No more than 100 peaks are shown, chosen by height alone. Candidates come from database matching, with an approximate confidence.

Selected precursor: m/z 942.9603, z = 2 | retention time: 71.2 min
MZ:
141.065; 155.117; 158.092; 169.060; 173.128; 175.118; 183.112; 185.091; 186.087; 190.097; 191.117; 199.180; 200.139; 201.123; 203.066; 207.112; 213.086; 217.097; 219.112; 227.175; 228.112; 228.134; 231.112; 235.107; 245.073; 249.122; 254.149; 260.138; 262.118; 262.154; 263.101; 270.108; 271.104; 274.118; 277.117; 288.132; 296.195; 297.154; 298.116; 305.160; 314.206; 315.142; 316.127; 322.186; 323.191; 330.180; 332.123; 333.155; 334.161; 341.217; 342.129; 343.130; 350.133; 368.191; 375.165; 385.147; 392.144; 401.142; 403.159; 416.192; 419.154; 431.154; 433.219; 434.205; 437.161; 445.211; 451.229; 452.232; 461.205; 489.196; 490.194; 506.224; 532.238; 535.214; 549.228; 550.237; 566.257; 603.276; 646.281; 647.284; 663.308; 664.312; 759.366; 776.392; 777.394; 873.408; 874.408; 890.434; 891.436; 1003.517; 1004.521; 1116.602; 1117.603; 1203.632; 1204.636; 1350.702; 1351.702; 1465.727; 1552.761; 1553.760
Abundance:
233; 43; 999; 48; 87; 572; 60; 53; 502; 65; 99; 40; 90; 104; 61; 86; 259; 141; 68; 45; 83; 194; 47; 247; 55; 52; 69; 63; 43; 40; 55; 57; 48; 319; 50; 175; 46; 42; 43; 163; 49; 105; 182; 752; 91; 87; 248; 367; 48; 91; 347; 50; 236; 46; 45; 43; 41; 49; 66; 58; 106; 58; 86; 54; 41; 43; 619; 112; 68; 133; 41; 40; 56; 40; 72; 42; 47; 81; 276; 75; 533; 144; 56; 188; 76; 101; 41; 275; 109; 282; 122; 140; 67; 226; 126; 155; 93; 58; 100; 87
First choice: NAFSDFSLLNLPDEFR
ID confidence: 0.99
Alternative assignments: none
Modified residues: none; Formula: C86H125N21O27; Cleavages seen: 14 of 15; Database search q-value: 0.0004; Precursor neutral mass: 1883.906 Da; Stretches of unproven order: N1-A2
Explained peaks:
| m/z | ion |
|---|---|
| 175.118 | y1+ |
| 322.186 | y2+ |
| 451.229 | y3+ |
| 566.257 | y4+ |
| 663.308 | y5+ |
| 776.392 | y6+ |
| 890.434 | y7+ |
| 1003.517 | y8+ |
| 1116.602 | y9+ |
| 1203.632 | y10+ |
| 1350.702 | y11+ |
| 1465.727 | y12+ |
| 1552.761 | y13+ |
| 186.087 | b2+ |
| 333.155 | b3+ |
| 535.214 | b5+ |
| 433.219 | y3-H2O+ |
| 434.205 | y3-NH3+ |
| 549.228 | y4-NH3+ |
| 646.281 | y5-NH3+ |
| 759.366 | y6-NH3+ |
| 873.408 | y7-NH3+ |
| 169.060 | b2-NH3+ |
| 315.142 | b3-H2O+ |
| 316.127 | b3-NH3+ |
| 403.159 | b4-NH3+ |
| 158.092 | a2+ |
| 305.160 | a3+ |
| 173.128 | internal SL-CO |
| 183.112 | internal SL-H2O |
| 185.091 | internal PD-CO |
| 191.117 | internal AF-CO |
| 199.180 | internal LL-CO |
| 200.139 | internal LN-CO |
| 201.123 | internal SL |
| 203.066 | internal SD |
| 207.112 | internal FS-CO |
| 213.086 | internal PD |
| 217.097 | internal FS-H2O |
| 219.112 | internal AF |
| 227.175 | internal LL |
| 228.134 | internal LN |
| 235.107 | internal FS |
| 249.122 | internal EF-CO |
| 263.101 | internal DF |
| 277.117 | internal EF |
| 296.195 | internal SLL-H2O |
| 314.206 | internal SLL |
| 332.123 | internal FSD-H2O |
| 341.217 | internal LLN |
| 342.129 | internal PDE |
| 350.133 | internal FSD |
| 392.144 | internal DEF |
| 489.196 | internal PDEF |
| 323.191 | y2+ isotope |
| 334.161 | b3+ isotope |
| 343.130 | internal PDE isotope |
| 452.232 | y3+ isotope |
| 550.237 | y4-NH3+ isotope |
| 647.284 | y5-NH3+ isotope |
| 664.312 | y5+ isotope |
| 777.394 | y6+ isotope |
| 874.408 | y7-NH3+ isotope |
| 891.436 | y7+ isotope |
| 1004.521 | y8+ isotope |
| 1117.603 | y9+ isotope |
| 1204.636 | y10+ isotope |
| 1351.702 | y11+ isotope |
| 1553.760 | y13+ isotope |

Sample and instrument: Proteins were subjected to digestion with trypsin. Which fragmentation method? HCD.